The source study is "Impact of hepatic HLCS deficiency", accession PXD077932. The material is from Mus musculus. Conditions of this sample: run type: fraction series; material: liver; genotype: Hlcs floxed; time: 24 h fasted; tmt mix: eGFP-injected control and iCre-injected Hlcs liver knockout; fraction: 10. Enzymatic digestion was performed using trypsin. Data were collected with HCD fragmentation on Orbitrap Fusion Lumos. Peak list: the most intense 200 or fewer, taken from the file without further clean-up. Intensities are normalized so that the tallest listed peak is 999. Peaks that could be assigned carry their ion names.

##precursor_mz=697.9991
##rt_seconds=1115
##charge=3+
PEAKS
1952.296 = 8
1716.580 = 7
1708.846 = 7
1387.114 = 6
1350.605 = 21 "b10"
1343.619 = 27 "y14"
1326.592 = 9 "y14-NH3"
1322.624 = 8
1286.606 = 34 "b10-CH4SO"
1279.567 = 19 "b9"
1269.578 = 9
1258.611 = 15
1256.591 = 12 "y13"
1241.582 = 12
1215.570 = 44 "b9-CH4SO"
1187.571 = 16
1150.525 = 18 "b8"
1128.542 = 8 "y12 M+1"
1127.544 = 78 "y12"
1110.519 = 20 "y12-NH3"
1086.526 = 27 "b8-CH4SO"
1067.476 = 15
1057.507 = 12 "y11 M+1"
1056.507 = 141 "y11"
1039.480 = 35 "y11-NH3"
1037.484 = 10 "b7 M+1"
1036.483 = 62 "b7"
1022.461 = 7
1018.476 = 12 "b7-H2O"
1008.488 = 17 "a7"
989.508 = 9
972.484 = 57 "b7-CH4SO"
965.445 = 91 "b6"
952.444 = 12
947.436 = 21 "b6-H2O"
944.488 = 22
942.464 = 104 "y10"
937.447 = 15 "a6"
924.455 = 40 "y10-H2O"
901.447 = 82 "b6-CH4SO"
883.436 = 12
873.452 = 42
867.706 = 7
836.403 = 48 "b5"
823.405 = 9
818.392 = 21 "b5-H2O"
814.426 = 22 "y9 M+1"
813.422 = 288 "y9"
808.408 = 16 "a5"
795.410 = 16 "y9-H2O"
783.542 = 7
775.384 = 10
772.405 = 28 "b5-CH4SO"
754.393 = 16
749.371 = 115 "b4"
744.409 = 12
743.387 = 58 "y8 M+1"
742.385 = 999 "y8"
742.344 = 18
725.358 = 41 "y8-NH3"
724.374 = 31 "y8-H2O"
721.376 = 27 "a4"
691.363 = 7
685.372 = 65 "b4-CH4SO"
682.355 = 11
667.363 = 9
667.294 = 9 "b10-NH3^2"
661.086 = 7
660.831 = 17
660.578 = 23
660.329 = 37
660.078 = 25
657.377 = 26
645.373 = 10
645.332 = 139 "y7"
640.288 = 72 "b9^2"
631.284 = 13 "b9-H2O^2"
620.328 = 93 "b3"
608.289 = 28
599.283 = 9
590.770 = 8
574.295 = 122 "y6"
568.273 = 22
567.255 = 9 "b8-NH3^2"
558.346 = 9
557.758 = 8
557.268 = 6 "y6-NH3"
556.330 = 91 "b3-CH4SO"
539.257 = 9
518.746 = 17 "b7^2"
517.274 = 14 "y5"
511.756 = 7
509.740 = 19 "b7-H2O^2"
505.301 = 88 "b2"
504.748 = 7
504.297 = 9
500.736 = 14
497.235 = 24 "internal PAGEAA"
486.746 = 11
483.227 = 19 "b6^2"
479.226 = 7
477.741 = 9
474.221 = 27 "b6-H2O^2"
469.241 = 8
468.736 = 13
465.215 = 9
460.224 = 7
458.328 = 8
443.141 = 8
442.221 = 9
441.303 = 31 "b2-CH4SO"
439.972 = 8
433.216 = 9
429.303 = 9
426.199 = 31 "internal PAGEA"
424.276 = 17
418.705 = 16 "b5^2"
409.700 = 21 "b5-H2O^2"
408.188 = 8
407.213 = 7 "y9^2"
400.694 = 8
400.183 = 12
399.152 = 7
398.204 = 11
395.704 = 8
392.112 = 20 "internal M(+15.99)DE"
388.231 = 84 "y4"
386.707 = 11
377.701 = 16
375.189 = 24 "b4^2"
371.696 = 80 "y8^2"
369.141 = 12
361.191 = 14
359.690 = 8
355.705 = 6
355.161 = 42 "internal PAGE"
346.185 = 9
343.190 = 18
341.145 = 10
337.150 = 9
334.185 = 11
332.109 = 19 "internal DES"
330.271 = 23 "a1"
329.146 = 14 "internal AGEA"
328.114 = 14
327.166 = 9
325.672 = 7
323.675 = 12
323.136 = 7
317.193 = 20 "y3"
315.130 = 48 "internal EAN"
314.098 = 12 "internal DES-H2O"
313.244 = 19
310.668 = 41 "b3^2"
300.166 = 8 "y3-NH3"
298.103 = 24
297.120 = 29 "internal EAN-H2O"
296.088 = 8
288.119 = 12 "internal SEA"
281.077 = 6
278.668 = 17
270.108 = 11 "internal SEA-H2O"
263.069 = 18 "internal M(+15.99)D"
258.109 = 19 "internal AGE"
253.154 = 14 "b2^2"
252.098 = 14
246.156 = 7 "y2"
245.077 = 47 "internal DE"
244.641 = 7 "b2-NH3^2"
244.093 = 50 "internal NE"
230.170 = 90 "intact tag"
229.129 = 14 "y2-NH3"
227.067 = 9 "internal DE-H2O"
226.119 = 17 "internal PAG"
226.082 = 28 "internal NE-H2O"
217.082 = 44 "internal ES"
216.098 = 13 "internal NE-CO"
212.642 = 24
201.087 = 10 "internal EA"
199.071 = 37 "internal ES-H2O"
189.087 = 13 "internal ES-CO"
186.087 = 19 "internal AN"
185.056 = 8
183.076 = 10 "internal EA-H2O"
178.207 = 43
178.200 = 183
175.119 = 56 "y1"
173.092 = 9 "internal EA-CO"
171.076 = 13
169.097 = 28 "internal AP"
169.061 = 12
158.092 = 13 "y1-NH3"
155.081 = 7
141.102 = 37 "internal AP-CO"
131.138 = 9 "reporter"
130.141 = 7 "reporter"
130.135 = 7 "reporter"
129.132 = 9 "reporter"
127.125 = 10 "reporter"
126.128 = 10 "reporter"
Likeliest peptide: K(+229.16)M(+15.99)DESEANEAPAGEAAAR
Reliability: fairly high
Other contenders: (+229.16)-KM(+15.99)DESEANEAPAGEAAAR (very low)
Same sequence; the site is what is uncertain.
Modified residues: a TMT 6/10/11-plex tag on K1 and oxidation on M2
Theoretical neutral mass: 2090.9742 Da
Cleavages seen: 16 of 17
Organism: Mus musculus
Neutral mass: 2090.975 Da